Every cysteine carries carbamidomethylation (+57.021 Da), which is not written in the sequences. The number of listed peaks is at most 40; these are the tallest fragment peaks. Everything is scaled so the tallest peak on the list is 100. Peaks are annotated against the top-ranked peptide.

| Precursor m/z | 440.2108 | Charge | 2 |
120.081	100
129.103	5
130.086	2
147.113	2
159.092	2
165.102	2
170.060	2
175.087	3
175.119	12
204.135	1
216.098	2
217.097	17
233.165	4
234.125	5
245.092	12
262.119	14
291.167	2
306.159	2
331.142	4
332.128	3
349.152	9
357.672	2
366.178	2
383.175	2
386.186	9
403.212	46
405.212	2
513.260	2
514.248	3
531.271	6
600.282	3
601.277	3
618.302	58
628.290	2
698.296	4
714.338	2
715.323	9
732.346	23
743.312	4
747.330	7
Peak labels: imm(F) = 120.081; y_1 = 175.119; internal-SQ = 216.098; a_2 = 234.125; b_2-17 = 245.092; b_2 = 262.119; y_2 = 306.159; b_3-18 = 331.142; b_3-17 = 332.128; b_3 = 349.152; y_6-18^2 = 357.672; y_3-17 = 386.186; y_3 = 403.212; y_4-18 = 513.260; y_4-17 = 514.248; y_4 = 531.271; y_5-17 = 601.277; y_5 = 618.302; y_6-18 = 714.338; y_6-17 = 715.323; y_6 = 732.346
Peptide call: FNSQPMR - very strong
Molecular formula: C37H58N12O11S | Bonds covered: 6 of 6 | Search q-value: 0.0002 | From protein: Vitellogenin domain-containing protein (apobb.1, A0A8C4GX89) | Residues: 1779-1785 | Species: Dicentrarchus labrax | Measured neutral mass: 878.407 Da | Residues the ladder does not order: none

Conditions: The material is from Dicentrarchus labrax. Proteolytic enzyme: trypsin. Source instrument: Orbitrap Exploris 480.